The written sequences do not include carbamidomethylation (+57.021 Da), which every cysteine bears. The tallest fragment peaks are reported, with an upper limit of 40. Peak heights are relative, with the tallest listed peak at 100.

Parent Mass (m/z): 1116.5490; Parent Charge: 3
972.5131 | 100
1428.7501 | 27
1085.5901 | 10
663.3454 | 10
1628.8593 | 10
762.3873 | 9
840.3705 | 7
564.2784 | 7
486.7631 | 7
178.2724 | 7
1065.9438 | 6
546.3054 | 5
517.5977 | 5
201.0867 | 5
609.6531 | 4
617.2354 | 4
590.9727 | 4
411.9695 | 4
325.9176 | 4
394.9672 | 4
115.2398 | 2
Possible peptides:
- EALTDDNVEGVAGYDGLSLSQQIPLSEHVYK	60%
- other	40%
Measured neutral mass: 3346.625 Da
Peaks accounted for:
546.3054	y(4)
762.3873	y(6)
972.5131	y(8)
486.7631	y(8)^2+
1085.5901	y(9)
1428.7501	y(12)
1628.8593	y(14)
201.0867	b(2)
840.3705	b(8)-18
564.2784	internal PLSEH
663.3454	internal PLSEHV

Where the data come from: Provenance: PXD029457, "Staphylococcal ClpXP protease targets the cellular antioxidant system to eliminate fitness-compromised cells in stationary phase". This one is from Staphylococcus aureus. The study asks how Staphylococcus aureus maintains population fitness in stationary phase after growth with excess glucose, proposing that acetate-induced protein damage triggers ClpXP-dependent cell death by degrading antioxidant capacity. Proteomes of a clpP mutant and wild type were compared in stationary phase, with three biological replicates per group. The enzyme used for digestion was trypsin. The mass spectrometer was Orbitrap Fusion Lumos.